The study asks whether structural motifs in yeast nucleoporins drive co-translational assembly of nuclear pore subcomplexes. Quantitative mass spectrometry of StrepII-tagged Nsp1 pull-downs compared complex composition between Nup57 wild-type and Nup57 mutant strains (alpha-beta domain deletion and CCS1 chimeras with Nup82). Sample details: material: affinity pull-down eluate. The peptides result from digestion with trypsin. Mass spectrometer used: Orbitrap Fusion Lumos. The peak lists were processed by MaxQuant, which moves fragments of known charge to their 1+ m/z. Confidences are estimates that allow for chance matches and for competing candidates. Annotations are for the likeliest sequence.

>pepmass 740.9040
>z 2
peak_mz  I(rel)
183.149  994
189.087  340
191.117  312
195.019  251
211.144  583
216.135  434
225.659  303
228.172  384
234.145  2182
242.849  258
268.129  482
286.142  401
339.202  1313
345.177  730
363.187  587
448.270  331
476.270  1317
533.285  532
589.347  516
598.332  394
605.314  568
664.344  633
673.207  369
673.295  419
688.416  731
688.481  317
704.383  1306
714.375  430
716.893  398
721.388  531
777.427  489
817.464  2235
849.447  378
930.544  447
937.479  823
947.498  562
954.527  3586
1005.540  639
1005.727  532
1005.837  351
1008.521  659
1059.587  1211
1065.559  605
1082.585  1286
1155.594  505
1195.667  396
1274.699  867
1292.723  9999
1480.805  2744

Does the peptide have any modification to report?
Negative.

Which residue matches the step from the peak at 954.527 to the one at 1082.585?
The observed gap, 128.058, agrees with the residue mass of glutamine (Q), 128.059.

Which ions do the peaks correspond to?
int. PL-CO	183.149
b(2)	189.087
int. PL	211.144
y(2)-H2O	216.135
y(2)	234.145
b(3)-H2O	268.129
b(3)	286.142
int. PLQ	339.202
y(3)-H2O	345.177
y(3)	363.187
y(4)	476.270
y(9)-NH3++	533.285
int. PLQHI	589.347
y(10)++	598.332
y(5)	605.314
b(6)	664.344
int. PLQHIV	688.416
y(6)	704.383
b(7)	777.427
y(7)	817.464
y(8)	954.527
b(9)	1005.540
y(9)-NH3	1065.559
y(9)	1082.585
y(10)	1195.667
y(11)	1292.723
parent	1480.805

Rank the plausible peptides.
STPLQHIVELESK, 0.99

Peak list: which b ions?
b2, b3, b6, b7 and b9.

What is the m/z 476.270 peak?
At m/z 476.270 the ion is y(4), which denotes the last 4 residues (LESK), charge 1+.

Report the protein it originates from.
Acetyl-CoA carboxylase (ACC1, Q00955), residues 1004 to 1016.